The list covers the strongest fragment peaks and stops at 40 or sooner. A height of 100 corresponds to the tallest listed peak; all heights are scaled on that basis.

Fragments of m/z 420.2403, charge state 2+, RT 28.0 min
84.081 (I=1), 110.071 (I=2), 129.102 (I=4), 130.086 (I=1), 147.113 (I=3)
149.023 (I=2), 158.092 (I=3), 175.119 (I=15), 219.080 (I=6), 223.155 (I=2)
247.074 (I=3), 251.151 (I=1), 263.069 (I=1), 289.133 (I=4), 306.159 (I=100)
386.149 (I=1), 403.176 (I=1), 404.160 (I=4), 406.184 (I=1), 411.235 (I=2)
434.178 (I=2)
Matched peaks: 147.11 = y1 +K, 129.10 = y1-H2O, 130.09 = y1-NH3, 434.18 = b4-H2O, 411.24 = precursor-H2O 2+, 84.08 = imm(K-NH3), 110.07 = imm(H)
Best candidate: ENAHLKK
Estimated confidence: 60%
Other possibilities: none in contention
Measured neutral mass: 838.466 Da

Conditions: Proteins were digested with trypsin. Fragmentation = HCD.